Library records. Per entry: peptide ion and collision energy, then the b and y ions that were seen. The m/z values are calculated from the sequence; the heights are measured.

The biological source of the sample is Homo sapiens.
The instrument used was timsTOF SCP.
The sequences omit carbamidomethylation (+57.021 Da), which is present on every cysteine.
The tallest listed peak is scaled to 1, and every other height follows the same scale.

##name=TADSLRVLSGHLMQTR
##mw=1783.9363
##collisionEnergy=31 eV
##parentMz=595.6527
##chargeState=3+
* 288.1190 / 0.61 "b(3)"
* 404.2252 / 0.43 "y(3)"
* 488.2351 / 0.31 "b(5)"
* 535.2657 / 0.58 "y(4)"
* 569.3042 / 1.00 "b(11)^2+"
* 625.8462 / 0.69 "b(12)^2+"
* 648.3497 / 0.92 "y(5)"
* 649.3615 / 0.91 "y(11)^2+"
* 785.4087 / 0.66 "y(6)"
* 806.9330 / 0.90 "y(14)^2+"
* 842.4301 / 0.54 "y(7)"
* 842.4516 / 0.89 "y(15)^2+"
* 856.4887 / 0.53 "b(8)"
* 1000.5422 / 0.50 "b(10)"
* 1042.5463 / 0.62 "y(9)"

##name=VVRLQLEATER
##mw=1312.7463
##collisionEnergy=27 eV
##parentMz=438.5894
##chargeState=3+
* 355.2396 / 0.59 "b(6)^2+"
* 405.2092 / 0.60 "y(3)"
* 476.2463 / 0.83 "y(4)"
* 558.3120 / 0.59 "y(9)^2+"
* 596.3879 / 0.43 "b(5)"
* 607.8462 / 0.58 "y(10)^2+"
* 718.3730 / 0.43 "y(6)"
* 838.5145 / 1.00 "b(7)"

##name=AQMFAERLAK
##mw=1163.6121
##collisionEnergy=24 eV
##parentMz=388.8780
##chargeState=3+
* 331.2340 / 0.46 "y(3)"
* 344.2110 / 0.48 "y(6)^2+"
* 417.7452 / 0.44 "y(7)^2+"
* 483.2655 / 1.00 "y(8)^2+"
* 487.3351 / 0.27 "y(4)"
* 616.3777 / 0.52 "y(5)"
* 687.4148 / 0.74 "y(6)"
* 834.4832 / 0.53 "y(7)"
* 965.5237 / 0.35 "y(8)"

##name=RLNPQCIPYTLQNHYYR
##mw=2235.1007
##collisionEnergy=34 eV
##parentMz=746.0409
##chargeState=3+
* 376.6774 / 0.54 "y(5)^2+"
* 384.2354 / 0.53 "b(3)"
* 385.1923 / 1.00 "b(6)^2+"
* 440.7067 / 0.83 "y(6)^2+"
* 441.7343 / 0.90 "b(7)^2+"
* 481.2881 / 0.73 "b(4)"
* 490.2607 / 0.83 "b(8)^2+"
* 497.2487 / 0.98 "y(7)^2+"
* 501.2456 / 0.73 "y(3)"
* 571.7924 / 0.97 "b(9)^2+"
* 609.3467 / 0.44 "b(5)"
* 622.3162 / 0.81 "b(10)^2+"
* 677.8306 / 0.75 "y(10)^2+"
* 734.3726 / 0.89 "y(11)^2+"
* 752.3475 / 0.51 "y(5)"
* 769.3774 / 0.63 "b(6)"
* 880.4060 / 0.56 "y(6)"
* 882.4614 / 0.53 "b(7)"
* 949.9702 / 0.07 "b(15)^2+"
* 993.4901 / 0.43 "y(7)"